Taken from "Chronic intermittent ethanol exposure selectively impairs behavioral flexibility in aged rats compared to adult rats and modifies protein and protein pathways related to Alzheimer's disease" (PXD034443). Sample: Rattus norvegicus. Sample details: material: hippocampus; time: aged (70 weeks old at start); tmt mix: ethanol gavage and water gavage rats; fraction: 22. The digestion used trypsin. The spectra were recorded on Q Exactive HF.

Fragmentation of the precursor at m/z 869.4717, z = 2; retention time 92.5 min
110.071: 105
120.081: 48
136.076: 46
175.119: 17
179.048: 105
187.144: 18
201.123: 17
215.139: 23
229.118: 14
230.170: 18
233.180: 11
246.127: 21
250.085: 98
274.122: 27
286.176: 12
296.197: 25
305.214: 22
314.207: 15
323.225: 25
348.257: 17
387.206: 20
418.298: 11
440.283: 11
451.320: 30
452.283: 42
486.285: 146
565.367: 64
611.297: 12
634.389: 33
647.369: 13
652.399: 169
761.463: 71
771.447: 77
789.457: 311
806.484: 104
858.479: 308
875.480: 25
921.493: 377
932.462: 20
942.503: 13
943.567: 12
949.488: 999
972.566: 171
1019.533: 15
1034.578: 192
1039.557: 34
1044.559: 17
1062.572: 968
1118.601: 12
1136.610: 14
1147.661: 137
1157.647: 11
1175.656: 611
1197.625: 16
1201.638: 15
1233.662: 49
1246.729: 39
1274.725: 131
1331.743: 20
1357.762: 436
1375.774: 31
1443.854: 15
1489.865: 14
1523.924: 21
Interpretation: [+304.2071]-FLSHC[+57.0215]LLVTLAC[+57.0215] (confident, 99%)
PTMs: a TMTpro tag on the N-terminus, carbamidomethylation on C5 and carbamidomethylation on C12
Explained intensity: 81%
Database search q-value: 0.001
Observed mass: 1736.929 Da
Residues whose order the peaks leave open: none
Matched peaks:
imm H 110.071
imm F 120.081
y1 179.048
int(TL-CO) 187.144
int(LS) 201.123
int(TL) 215.139
int(C[+57.0215]L-CO) 246.127
y2 250.085
int(C[+57.0215]L) 274.122
int(TLA) 286.176
int(LVT-H2O) 296.197
cleaved tag 305.214
int(LVT) 314.207
int(C[+57.0215]LL) 387.206
b1 452.283
b2 565.367
b3-H2O 634.389
b3 652.399
a4 761.463
b4-H2O 771.447
b4 789.457
a5 921.493
b5 949.488
a6 1034.578
b6-H2O 1044.559
b6 1062.572
a7 1147.661
b7-H2O 1157.647
b7 1175.656
a8 1246.729
b8 1274.725
b9-H2O 1357.762
b9 1375.774